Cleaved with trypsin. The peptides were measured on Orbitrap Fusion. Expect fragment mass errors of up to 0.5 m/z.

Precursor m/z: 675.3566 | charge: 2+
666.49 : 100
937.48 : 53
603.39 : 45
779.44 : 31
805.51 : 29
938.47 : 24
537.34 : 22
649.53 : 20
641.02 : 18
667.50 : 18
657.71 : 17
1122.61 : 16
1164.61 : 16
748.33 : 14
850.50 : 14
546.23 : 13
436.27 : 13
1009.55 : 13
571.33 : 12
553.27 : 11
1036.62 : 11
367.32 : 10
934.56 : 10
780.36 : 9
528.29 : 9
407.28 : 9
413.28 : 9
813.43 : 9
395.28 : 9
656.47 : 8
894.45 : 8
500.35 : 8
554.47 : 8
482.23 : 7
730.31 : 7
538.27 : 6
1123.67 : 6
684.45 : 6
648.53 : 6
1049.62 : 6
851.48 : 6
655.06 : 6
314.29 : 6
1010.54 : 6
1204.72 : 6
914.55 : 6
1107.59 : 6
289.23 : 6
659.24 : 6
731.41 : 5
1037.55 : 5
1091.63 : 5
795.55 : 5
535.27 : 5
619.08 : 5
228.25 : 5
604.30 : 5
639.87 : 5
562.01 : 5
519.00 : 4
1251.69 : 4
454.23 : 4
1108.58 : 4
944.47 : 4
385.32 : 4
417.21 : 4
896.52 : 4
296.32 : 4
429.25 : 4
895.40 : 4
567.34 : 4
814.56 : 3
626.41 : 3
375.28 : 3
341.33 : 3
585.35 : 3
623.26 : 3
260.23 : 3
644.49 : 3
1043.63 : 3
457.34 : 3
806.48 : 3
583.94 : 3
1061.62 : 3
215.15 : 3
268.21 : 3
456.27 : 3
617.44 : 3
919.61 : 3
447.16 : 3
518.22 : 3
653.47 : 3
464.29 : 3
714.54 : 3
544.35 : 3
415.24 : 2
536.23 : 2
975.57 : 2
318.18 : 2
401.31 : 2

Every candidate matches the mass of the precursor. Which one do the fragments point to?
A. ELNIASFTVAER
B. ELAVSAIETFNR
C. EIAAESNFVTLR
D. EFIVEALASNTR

B
Number of matched b and y ions: 4 for A, 19 for B, 7 for C and 1 for D.

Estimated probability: 0.99
Ion assignments: 666.49 is precursor-18(2+) | 937.48 is y8 | 779.44 is y6 | 938.47 is y8 isotope | 537.34 is y4 | 850.50 is y7 | 436.27 is y3 | 571.33 is b6 | 553.27 is b6-18 | 1036.62 is y9 | 780.36 is y6 isotope | 413.28 is b4 | 813.43 is b8 | 395.28 is b4-18 | 656.47 is a7 | 500.35 is b5 | 482.23 is b5-18 | 538.27 is y4 isotope | 684.45 is b7 | 851.48 is y7 isotope | 314.29 is b3 | 914.55 is b9 | 1107.59 is y10 | 289.23 is y2 | 1037.55 is y9 isotope | 795.55 is b8-18 | 1108.58 is y10 isotope | 385.32 is a4 | 896.52 is b9-18 | 814.56 is b8 isotope | 1043.63 is b10-18 | 1061.62 is b10 | 215.15 is a2